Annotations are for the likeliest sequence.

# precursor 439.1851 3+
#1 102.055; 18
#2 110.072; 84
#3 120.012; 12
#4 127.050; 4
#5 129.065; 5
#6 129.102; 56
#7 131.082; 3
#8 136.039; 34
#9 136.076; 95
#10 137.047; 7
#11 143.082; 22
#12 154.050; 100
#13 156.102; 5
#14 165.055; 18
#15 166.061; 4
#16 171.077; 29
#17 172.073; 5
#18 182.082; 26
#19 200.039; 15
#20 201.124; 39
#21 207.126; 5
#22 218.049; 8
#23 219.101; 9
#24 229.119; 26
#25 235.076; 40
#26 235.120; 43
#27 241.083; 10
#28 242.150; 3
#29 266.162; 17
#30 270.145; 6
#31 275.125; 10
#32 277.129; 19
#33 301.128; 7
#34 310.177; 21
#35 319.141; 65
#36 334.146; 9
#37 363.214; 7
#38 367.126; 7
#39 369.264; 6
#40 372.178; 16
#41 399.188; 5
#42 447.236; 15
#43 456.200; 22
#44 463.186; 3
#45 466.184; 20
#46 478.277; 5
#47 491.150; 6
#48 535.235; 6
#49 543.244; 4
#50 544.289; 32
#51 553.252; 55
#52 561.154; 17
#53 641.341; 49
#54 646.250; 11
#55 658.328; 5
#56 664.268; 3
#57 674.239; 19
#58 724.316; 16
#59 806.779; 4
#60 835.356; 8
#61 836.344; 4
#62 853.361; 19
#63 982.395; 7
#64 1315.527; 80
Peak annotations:
182.082: y1 +Y
319.141: y2 +H
456.200: y3 +H
553.252: y4 +P
277.129: y4 2+
724.316: y6 +GN
853.361: y7 +E
982.395: y8 +E
235.076: b2 +SM(ox)
334.146: b3 +V
463.186: b4 +E
301.128: y2-H2O
835.356: y7-H2O
171.077: b2-CH4SO
270.145: b3-CH4SO
399.188: b4-CH4SO
372.178: PHH internal
102.055: imm(E)
110.072: imm(H)
136.076: imm(Y)
Candidate sequences: {"SM(ox)VEEGNPHHY": "99%"}
Modified residues: oxidation on M2; Elemental formula: C55H78N16O20S; Monoisotopic mass: 1314.5299 Da; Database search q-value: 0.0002; Protein: rRNA-processing protein UTP23 homolog (UTP23, Q9BRU9); Position in protein: 106-116; Organism: Homo sapiens; Residues whose order the peaks leave open: S1-M2, G6-N7

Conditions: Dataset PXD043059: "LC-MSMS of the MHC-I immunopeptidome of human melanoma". Species of origin: Homo sapiens. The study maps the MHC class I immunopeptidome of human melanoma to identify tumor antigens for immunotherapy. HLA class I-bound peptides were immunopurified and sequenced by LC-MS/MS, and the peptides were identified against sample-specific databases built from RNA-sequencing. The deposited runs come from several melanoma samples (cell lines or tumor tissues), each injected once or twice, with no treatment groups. The sample: extract: MHC class I immunoprecipitated peptides. Note that the peptides were measured with no protease digestion. Instrument: orbitrap.